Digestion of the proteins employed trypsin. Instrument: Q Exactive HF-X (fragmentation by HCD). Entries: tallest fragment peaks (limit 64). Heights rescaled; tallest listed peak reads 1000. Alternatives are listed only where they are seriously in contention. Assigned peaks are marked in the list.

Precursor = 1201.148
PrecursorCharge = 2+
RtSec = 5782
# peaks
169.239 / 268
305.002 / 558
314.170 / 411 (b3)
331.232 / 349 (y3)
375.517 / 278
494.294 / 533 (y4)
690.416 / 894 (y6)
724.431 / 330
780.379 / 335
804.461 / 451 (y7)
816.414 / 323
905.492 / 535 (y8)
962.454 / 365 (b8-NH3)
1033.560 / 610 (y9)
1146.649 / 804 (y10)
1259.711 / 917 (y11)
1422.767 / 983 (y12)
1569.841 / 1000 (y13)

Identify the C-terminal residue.
K, that is, lysine.

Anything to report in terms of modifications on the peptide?
No modifications to list.

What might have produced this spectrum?
LEAYQNLFYLLQTNPVYLAK
Assignment confidence: 0.99

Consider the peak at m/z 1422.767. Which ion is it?
At m/z 1422.767: y12, corresponding to the last 12 residues (YLLQTNPVYLAK), charge 1+.

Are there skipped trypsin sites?
No.

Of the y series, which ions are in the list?
y3, y4, y6, y7, y8, y9, y10, y11, y12 and y13.

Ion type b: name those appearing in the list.
b3.